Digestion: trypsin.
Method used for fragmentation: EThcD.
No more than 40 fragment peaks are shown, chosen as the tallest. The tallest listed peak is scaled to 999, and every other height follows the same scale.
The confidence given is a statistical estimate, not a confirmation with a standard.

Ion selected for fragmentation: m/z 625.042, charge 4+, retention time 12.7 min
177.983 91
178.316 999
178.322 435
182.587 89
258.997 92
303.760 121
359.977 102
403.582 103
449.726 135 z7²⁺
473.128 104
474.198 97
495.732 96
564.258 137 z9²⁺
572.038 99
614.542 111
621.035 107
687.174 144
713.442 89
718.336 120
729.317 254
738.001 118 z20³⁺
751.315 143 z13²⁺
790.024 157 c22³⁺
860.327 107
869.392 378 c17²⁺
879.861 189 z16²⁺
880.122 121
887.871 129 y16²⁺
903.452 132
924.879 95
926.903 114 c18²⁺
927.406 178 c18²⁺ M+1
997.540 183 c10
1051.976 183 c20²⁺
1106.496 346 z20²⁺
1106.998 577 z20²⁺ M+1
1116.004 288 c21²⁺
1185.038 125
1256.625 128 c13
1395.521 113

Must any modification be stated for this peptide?
No, there is none to report.

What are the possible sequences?
TPARPLSAADDGSDNDHDHIQHK [0.99]

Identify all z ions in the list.
z7, z9, z13, z16 and z20.

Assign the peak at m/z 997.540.
m/z 997.540 is identified as c10, representing the first 10 residues (TPARPLSAAD), charge 1+.